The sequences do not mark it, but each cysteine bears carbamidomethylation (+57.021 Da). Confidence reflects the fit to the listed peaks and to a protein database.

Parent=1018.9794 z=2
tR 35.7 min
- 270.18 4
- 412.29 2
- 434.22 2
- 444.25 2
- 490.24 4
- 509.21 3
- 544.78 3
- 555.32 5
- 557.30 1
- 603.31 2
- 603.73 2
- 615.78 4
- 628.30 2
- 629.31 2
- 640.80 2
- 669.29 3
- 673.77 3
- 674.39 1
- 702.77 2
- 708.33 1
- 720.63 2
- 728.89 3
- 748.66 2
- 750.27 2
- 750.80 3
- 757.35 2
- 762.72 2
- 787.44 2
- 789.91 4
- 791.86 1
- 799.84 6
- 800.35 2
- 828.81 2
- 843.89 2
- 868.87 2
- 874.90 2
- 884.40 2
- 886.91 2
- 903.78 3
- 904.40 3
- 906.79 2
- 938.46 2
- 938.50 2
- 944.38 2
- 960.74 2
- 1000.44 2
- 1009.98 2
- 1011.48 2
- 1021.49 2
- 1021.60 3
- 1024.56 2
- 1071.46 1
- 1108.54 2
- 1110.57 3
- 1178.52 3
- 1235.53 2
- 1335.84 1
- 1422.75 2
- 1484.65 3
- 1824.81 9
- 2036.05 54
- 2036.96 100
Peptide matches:
  LVGGIDFTYAAEGDGHEASK, probability 90%
Modified residues: none | Molecular formula: C89H133N23O32 | Theoretical neutral mass: 2035.9487 Da | Intensity explained: 45% | Bond coverage: 8 of 19 | Source protein: Zinc-dependent metalloprotease, MMP subfamily 2 (CCNA_03467, A0A0H3CF07) | Protein's organism: Caulobacter vibrioides | Precursor neutral mass: 2035.944 Da
Marked peaks: y4 at 434.22; y6 at 628.30; y8 at 800.35; y10 at 1000.44; y11 at 1071.46; y17^2 at 884.40; y18 at 1824.81; b3 at 270.18; b6 at 555.32; y18-17^2 at 904.40; precursor-18^2 at 1009.98; precursor at 2036.96

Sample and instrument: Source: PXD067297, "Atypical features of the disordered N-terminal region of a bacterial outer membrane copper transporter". The sample originates from Caulobacter vibrioides NA1000. The sample: strain: NA1000; medium: PYE. Digestion of the proteins employed trypsin. Measurements were performed with timsTOF Pro as the instrument.